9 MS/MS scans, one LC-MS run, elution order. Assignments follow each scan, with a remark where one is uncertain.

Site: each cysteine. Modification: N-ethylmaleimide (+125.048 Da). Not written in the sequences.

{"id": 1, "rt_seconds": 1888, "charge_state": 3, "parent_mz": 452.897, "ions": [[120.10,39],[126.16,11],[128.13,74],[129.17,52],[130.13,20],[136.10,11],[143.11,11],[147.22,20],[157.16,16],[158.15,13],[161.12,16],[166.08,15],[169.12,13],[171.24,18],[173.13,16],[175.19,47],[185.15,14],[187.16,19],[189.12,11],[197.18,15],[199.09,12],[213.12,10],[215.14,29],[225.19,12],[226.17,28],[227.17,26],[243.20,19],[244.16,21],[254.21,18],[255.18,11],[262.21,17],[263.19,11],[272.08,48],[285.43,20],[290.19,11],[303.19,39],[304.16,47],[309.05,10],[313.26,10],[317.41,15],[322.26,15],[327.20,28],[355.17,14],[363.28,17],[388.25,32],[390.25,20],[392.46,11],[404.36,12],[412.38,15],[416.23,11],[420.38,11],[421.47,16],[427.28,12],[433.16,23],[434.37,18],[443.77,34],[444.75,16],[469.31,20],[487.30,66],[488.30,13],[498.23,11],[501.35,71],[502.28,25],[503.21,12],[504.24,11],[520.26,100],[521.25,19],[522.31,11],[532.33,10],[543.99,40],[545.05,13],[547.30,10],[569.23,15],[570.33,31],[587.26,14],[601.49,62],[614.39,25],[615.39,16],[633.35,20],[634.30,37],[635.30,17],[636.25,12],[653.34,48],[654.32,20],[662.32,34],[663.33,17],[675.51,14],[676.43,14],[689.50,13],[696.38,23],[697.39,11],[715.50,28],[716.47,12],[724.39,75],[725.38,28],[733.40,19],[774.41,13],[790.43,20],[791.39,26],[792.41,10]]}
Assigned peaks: y1 175.19 | y2 304.16 | y3 433.16 | y4 520.26 | y5 633.35 | y5++ 317.41 | y9++ 543.99 | y10++ 601.49 | b3 427.28 | b5 653.34 | b5++ 327.20 | b6 724.39 | y1-H2O 157.16 | y3-NH3 416.23 | a1 128.13 | a2 243.20 | y4 isotope 521.25 | b5 isotope 654.32 | b6 isotope 725.38
Candidate: [+42.0106]-IDRPEAISEER [0.85]; else something unlisted [0.15]
Precursor neutral mass: 1355.669 Da; Order not shown by the fragments: P4-E5

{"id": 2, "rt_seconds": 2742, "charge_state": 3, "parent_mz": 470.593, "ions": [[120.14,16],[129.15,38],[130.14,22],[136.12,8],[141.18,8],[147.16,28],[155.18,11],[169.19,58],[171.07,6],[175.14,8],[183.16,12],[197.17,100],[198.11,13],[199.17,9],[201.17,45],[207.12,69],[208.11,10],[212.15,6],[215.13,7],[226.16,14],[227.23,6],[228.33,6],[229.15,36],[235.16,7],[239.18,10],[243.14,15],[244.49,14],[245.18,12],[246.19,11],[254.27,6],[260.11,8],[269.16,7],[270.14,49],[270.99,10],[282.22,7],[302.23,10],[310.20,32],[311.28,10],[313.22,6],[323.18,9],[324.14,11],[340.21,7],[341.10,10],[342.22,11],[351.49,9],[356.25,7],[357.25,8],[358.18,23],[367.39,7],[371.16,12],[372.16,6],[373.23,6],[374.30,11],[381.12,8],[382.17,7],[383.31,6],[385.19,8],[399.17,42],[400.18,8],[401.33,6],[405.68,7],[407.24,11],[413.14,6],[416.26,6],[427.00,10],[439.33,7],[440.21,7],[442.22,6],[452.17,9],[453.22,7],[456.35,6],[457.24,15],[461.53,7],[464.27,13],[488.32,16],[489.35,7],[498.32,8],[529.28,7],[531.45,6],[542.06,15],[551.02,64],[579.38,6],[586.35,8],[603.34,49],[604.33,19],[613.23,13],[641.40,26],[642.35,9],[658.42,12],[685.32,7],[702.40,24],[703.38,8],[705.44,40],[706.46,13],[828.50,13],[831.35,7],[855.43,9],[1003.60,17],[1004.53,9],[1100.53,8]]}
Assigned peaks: y1 147.16 | y2 246.19 | y3 374.30 | y4 488.32 | y5 603.34 | y5++ 302.23 | y6 702.40 | y7++ 416.26 | y9 1003.60 | y10 1100.53 | y10++ 551.02 | b2 197.17 | b3 310.20 | b4 407.24 | b5 464.27 | b6 579.38 | y1-H2O 129.15 | y3-H2O 356.25 | y3-NH3 357.25 | y5-NH3 586.35 | a2 169.19 | a3 282.22 | y2-NH3 or y6-H2O+++ 229.15 | y4 isotope 489.35 | y5 isotope 604.33 | y6 isotope 703.38 | y9 isotope 1004.53
Candidate: [+26.0157]-LGLPGDEVDNKVK [0.85]; else something unlisted [0.15]
Precursor neutral mass: 1408.757 Da; Order not shown by the fragments: L1-G2

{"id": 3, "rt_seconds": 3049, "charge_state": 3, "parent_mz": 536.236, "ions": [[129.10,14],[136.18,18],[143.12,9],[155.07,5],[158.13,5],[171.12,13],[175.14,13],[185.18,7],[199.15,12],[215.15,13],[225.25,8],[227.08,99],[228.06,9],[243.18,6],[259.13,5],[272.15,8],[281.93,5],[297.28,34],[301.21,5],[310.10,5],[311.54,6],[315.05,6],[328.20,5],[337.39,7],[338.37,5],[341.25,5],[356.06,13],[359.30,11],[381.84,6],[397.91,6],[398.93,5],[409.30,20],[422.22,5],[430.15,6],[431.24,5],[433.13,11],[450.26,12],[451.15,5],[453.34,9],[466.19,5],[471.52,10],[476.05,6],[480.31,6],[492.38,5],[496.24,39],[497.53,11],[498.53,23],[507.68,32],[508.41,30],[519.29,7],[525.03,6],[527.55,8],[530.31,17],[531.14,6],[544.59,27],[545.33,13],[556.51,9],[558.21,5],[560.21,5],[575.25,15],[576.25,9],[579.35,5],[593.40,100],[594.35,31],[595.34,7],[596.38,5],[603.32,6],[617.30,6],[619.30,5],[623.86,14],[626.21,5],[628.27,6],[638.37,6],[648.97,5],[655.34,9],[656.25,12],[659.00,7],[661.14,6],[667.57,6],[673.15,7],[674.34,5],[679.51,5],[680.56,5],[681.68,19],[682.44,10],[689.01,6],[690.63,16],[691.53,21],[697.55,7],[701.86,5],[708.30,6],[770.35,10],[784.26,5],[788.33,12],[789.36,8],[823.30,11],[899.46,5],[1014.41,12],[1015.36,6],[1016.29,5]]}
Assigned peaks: y1 175.14 | y3 409.30 | y4 496.24 | y5 593.40 | y5++ 297.28 | y6 708.30 | y7 823.30 | y11++ 701.86 | b3 356.06 | b4 519.29 | b5 656.25 | b6 784.26 | b7 899.46 | b7++ 450.26 | b8 1014.41 | b8++ 507.68 | b9++ 556.51 | y1-NH3 158.13 | a3 328.20 | precursor-H2O+++ 530.31 | Imm-Y 136.18 | y5 isotope 594.35 | b8 isotope 1015.36
Candidate: FGEYHKDDPSSFR + a sodium ion in place of a proton (+21.982 Da) (site open) [0.90]
Precursor neutral mass: 1605.686 Da

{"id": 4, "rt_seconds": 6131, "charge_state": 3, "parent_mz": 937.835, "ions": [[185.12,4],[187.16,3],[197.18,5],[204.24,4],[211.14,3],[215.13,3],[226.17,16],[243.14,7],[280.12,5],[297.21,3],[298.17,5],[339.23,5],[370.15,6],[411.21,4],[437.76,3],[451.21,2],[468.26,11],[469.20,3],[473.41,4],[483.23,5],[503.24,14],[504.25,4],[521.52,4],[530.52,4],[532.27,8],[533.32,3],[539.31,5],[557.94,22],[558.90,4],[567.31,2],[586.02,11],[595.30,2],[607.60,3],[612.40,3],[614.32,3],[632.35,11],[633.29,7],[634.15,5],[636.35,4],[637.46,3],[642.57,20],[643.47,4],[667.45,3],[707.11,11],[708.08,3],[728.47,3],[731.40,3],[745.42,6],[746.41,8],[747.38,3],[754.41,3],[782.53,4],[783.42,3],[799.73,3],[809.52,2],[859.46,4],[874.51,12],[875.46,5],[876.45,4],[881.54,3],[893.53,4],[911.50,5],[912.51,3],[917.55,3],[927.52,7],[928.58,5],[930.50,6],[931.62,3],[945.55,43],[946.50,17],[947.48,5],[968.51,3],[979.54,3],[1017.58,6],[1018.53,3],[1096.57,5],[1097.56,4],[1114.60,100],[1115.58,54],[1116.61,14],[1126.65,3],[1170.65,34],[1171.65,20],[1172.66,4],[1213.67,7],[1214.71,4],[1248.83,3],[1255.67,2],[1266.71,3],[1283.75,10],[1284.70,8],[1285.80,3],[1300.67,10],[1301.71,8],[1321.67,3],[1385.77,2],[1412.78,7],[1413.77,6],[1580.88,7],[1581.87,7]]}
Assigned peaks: none
Candidate: unknown
Precursor neutral mass: 2810.483 Da

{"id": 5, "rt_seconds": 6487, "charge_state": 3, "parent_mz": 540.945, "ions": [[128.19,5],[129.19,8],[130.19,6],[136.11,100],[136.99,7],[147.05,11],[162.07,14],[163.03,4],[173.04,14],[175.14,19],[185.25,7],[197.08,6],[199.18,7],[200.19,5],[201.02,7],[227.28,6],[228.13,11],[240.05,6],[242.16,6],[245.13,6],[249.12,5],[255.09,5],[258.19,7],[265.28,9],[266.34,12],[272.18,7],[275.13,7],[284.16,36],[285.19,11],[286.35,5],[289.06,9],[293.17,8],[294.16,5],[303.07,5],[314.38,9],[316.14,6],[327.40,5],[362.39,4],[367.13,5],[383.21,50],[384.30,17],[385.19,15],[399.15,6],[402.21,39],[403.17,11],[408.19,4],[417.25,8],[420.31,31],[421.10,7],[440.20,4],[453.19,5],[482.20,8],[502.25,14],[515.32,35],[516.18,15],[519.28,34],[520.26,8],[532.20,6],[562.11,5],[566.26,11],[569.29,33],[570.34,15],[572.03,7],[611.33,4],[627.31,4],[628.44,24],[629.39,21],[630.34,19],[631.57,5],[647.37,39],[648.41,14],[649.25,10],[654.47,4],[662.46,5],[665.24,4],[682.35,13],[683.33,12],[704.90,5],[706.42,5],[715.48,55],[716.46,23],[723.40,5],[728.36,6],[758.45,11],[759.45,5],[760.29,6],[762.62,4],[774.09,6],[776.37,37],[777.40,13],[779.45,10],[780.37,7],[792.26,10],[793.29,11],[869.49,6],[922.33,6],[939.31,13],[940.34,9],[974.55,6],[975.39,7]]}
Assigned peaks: y1 175.14 | y3 420.31 | y4 519.28 | y5 647.37 | y6 776.37 | y7 939.31 | b2 284.16 | b3 383.21 | b4 569.29 | b5 682.35 | b7 974.55 | y3-H2O 402.21 | y4-NH3 502.25 | a1 128.19 | Imm-Y 136.11 | b3 isotope 384.30 | y4 isotope 520.26 | b4 isotope 570.34 | y5 isotope 648.41 | y6 isotope 777.40 | y7 isotope 940.34
Candidate: [+42.0106]-IQVWLYEQVNMR [0.85]; else something unlisted [0.15]
Precursor neutral mass: 1619.813 Da; Order not shown by the fragments: I1-Q2, N10-M11

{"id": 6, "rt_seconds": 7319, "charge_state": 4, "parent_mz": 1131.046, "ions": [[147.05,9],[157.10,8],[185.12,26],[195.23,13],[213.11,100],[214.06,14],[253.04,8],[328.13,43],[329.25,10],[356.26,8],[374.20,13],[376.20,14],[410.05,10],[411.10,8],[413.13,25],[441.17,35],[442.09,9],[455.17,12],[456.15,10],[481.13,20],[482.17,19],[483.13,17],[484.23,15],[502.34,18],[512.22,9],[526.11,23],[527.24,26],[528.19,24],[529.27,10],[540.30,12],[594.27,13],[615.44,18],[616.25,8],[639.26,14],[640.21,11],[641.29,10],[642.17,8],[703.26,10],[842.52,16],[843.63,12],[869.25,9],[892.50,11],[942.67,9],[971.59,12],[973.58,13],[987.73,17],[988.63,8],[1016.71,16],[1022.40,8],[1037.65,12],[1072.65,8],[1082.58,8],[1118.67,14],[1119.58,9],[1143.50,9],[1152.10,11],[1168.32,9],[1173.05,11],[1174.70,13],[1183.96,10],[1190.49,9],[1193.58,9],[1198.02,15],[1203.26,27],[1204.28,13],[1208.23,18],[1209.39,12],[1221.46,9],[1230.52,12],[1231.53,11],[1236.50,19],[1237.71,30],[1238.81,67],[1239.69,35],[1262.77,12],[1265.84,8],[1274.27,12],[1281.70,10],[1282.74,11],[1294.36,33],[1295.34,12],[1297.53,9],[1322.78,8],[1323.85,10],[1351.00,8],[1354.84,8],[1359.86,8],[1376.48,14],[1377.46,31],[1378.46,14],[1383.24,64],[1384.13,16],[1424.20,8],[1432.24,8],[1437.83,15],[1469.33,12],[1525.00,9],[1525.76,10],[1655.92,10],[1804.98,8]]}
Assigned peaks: y1 147.05 | y3 374.20 | y4 502.34 | y5 615.44 | y7 842.52 | y8 971.59 | y9 1118.67 | y10 1281.70 | y12 1525.76 | y19++ 1208.23 | y24++ 1525.00 | y29+++ 1203.26 | b2 213.11 | b3 376.20 | b6 703.26 | y3-H2O 356.26 | b4-H2O 455.17 | a2 185.12 | y5 isotope 616.25 | y9 isotope 1119.58
Candidate: [+42.0106]-IGYPDDIVSNDNKLNNEYLELNYKEDEYFENIIQNLK [0.90]
Precursor neutral mass: 4520.155 Da; Order not shown by the fragments: I1-G2, P4-D6, I7-V8, S9-K13, L14-Y18, L19-E25, D26-E27, N31-I32, N35-L36

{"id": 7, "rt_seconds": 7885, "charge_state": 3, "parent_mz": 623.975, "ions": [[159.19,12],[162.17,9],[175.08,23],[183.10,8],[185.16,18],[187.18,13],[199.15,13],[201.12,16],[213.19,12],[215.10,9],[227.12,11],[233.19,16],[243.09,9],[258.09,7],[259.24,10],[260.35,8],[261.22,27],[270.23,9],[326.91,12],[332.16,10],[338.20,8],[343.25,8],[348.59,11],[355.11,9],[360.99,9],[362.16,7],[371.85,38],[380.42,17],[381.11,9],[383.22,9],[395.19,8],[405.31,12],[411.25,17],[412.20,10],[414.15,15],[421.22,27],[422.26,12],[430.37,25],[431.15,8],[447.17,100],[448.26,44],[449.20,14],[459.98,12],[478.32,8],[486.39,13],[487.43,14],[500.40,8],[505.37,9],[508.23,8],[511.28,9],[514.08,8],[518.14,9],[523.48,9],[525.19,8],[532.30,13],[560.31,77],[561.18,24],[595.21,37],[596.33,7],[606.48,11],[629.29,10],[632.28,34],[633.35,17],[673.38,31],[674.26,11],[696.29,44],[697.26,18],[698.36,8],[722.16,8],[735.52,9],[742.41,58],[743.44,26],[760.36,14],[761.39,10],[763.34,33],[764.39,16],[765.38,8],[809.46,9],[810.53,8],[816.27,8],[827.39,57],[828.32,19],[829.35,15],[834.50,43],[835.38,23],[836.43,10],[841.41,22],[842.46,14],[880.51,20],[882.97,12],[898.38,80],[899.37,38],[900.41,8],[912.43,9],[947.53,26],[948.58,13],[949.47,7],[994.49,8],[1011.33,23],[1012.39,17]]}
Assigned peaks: y1 175.08 | y4 448.26 | y5 595.21 | y6 696.29 | y7 827.39 | y8 898.38 | b2 261.22 | b3 332.16 | b4 447.17 | b5 560.31 | b6 673.38 | b7 760.36 | b8++ 430.37 | b2-H2O 243.09 | b7-H2O 742.41 | a2 233.19 | a5 532.30 | b8-H2O or y16++ 841.41 | y4 isotope 449.20 | b5 isotope 561.18 | y5 isotope 596.33 | b6 isotope 674.26 | y6 isotope 697.26 | b7-H2O isotope 743.44 | y7 isotope 828.32 | y8 isotope 899.37
Candidate: [+42.0106]-FAADIISVLAMTM[+15.9949]SGER [0.65]; else something unlisted [0.35]
Precursor neutral mass: 1868.903 Da

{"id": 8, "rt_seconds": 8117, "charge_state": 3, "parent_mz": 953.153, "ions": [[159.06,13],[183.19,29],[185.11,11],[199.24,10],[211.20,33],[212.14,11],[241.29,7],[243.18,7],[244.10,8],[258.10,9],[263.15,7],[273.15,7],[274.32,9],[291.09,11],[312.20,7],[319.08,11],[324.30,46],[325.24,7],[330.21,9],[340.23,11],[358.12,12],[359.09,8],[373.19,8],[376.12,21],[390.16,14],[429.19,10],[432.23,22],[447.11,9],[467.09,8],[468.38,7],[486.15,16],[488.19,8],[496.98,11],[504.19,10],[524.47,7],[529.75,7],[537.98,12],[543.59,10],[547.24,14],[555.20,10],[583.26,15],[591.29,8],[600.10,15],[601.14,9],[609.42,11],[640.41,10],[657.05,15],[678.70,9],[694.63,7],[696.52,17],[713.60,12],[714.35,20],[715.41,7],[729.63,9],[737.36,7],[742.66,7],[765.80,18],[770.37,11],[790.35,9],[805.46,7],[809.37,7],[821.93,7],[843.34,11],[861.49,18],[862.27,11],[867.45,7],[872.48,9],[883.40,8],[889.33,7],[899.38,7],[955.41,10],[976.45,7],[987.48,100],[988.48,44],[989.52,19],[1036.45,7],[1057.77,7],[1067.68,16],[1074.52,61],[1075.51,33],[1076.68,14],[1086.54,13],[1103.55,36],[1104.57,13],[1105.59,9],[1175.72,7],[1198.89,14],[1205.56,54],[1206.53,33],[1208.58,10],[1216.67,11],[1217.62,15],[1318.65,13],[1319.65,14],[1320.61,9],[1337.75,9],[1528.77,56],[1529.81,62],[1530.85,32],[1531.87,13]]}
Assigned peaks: y3 432.23 | y4 547.24 | y4++ 274.32 | y8 987.48 | y9 1074.52 | y9++ 537.98 | y10 1205.56 | y11 1318.65 | y13 1528.77 | b2 319.08 | b3 376.12 | b4 447.11 | b5 504.19 | b7 714.35 | b8 861.49 | b9++ 488.19 | b10 1103.55 | b11 1216.67 | b14++ 770.37 | b3-H2O 358.12 | b4-H2O 429.19 | b5-H2O 486.15 | b6-H2O 583.26 | b8-H2O 843.34 | b10-NH3 1086.54 | b16-H2O++ 883.40 | a2 291.09 | b7 isotope 715.41 | y8 isotope 988.48 | y9 isotope 1075.51 | b10 isotope 1104.57 | y10 isotope 1206.53 | y13 isotope 1529.81
Candidate: [+42.0106]-EFGAGPLFNQILPLLMSPTLEDQER [0.80]; else something unlisted [0.20]
Precursor neutral mass: 2856.437 Da

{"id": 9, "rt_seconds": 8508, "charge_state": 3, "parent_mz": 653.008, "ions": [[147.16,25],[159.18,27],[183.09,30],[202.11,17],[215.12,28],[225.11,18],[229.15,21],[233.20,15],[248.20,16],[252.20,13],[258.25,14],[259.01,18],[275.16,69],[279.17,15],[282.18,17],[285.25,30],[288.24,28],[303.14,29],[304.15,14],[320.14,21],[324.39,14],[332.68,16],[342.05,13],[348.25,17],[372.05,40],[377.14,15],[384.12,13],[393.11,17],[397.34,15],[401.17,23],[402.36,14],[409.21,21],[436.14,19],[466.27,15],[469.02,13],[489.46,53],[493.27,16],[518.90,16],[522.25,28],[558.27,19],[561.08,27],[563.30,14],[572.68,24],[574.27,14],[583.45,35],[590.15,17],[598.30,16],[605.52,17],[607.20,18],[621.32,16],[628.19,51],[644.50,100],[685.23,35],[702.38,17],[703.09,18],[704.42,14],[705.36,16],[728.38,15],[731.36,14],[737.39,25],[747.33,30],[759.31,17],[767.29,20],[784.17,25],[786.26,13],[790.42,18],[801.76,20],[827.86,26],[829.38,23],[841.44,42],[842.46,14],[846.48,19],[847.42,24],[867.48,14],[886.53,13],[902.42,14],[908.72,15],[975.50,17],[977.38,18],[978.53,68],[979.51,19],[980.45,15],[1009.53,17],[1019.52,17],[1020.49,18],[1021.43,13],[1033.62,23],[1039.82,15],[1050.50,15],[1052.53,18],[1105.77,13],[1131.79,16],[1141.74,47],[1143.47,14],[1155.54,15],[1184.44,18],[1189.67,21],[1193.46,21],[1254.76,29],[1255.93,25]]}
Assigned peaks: y1 147.16 | y2 248.20 | y4 466.27 | y6 728.38 | y7 841.44 | y8 978.53 | y8++ 489.46 | y9 1141.74 | y10 1254.76 | y10++ 628.19 | b2 303.14 | y5-H2O 563.30 | a2 275.16 | y7 isotope 842.46 | y10 isotope 1255.93
Candidate: [+42.0106]-IFSAEIIYHLFDAFTK [0.85]; else something unlisted [0.15]
Precursor neutral mass: 1956.002 Da; Order not shown by the fragments: I1-F2, S3-I6, F11-D12, A13-F14

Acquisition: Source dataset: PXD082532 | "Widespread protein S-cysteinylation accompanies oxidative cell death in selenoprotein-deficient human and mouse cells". The study covers Homo sapiens and Mus musculus. Experimental condition: extract: in-gel tryptic digest. The digest was prepared with trypsin. Recorded with HCD fragmentation (instrument: Orbitrap Fusion Lumos). Fragments were measured at unit resolution, so match them within 0.5 m/z.